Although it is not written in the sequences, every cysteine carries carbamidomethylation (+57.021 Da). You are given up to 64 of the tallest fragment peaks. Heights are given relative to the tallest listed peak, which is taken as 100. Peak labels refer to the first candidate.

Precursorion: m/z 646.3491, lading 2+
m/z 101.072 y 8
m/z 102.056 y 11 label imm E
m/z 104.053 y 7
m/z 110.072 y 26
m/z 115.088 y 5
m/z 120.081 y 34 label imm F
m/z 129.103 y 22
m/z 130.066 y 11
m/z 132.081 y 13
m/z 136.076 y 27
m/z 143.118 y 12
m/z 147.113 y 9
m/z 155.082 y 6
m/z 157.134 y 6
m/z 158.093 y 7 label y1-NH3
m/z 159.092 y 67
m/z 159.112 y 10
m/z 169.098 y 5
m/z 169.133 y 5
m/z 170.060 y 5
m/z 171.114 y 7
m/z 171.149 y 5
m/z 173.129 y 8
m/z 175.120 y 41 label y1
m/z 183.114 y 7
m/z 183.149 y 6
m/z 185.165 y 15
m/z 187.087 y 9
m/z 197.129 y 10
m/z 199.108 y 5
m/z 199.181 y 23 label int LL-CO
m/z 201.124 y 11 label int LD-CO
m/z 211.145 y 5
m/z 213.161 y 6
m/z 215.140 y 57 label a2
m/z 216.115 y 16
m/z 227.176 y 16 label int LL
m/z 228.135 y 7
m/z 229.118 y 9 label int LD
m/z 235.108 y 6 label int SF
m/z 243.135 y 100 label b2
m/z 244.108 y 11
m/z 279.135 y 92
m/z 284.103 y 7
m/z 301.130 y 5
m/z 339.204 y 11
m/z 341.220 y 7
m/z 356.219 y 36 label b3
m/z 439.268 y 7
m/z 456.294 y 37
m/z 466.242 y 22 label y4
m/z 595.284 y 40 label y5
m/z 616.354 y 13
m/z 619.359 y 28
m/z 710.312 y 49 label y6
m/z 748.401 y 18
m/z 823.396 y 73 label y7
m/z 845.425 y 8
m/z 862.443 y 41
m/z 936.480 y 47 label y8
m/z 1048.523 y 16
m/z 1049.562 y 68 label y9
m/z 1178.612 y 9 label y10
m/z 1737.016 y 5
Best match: IELLLDEGSFR (99%)
Modifications: none | Monoisotopic mass: 1290.6820 Da | Intensity explained: 50% | Taxon: Streptomyces rimosus

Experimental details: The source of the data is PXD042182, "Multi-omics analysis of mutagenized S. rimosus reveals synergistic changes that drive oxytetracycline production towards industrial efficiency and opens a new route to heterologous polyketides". In terms of species, the sample is from Streptomyces rimosus subsp. rimosus. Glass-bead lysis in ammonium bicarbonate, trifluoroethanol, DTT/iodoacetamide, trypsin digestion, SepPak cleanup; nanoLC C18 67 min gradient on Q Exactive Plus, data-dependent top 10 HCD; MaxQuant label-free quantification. Experimental condition: material: cells. The peptides come from proteins digested with trypsin. Peaks come from MaxQuant's processed lists, in which most multiply charged fragments are given as 1+.